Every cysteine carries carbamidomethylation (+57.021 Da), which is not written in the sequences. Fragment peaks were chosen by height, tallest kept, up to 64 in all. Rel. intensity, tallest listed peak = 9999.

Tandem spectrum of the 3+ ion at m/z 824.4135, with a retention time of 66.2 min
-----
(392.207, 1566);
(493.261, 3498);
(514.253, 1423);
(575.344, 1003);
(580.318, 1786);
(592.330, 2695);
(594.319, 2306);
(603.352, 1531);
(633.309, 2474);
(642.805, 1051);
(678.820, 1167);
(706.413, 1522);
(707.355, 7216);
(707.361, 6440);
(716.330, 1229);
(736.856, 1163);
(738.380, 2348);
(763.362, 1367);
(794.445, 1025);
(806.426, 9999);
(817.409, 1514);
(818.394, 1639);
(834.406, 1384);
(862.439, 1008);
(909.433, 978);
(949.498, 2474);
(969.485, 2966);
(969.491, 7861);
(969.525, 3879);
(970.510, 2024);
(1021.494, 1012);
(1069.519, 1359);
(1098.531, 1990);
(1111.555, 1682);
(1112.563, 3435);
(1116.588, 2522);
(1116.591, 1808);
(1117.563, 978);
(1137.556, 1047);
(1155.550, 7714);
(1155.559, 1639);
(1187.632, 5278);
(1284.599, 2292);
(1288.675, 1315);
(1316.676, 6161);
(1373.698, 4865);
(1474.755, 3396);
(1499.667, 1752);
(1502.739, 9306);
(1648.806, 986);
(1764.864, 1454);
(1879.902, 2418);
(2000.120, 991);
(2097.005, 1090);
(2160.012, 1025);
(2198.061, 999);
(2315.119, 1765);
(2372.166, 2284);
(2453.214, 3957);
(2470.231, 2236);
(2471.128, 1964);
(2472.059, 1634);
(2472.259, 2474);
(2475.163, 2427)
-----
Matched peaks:
y8: 806.426
b14: 1502.739
y9: 969.491
y11: 1155.550
y7: 707.355
b12: 1316.676
b11: 1187.632
b13: 1373.698
b9: 969.525
y5: 493.261
y6: 592.330
b17: 1879.902
b11++: 594.319
y12: 1284.599
y22: 2372.166
y10: 1098.531
b10: 1116.591
y21: 2315.119
b16: 1764.864
b5: 514.253
a12: 1288.675
y12++: 642.805
y11-H2O: 1137.556
Proposed sequence: VGEEVKVDLFAEGEYVDVTGTSK [99%]
Share of listed intensity explained: 54%; Bond coverage: 13 of 22; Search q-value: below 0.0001; Protein: Large ribosomal subunit protein uL3 (rplC, A0A3M7LG11); Position in protein: 91-113; Organism: Chryseobacterium nematophagum; Neutral mass: 2470.219 Da; Residues whose order the peaks leave open: E3-V5, K6-L9, T19-K23

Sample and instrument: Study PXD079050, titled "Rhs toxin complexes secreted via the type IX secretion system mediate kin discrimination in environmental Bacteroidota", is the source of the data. This one is from Chryseobacterium nematophagum. Sample conditions: material: culture supernatant (secreted proteins); time: overnight culture; extract: TCA precipitation. The enzyme used for digestion was trypsin. Note that the instrument was timsTOF HT.